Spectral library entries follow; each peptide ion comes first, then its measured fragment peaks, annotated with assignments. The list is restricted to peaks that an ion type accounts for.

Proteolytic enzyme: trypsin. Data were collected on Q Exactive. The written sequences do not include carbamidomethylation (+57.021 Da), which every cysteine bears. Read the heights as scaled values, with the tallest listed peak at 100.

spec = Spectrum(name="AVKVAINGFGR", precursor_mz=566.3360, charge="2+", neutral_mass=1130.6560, peak_list={143.1180: (26, "a2"), 171.1128: (8, "b2"), 175.1189: (13, "y1"), 299.2067: (2, "b3"), 398.2747: (18, "b4"), 481.2836: (21, "y9 2+"), 550.2720: (22, "y5"), 663.3558: (21, "y6"), 734.3931: (100, "y7"), 833.4622: (94, "y8"), 961.5574: (23, "y9")})
Reliability: near certain, 99%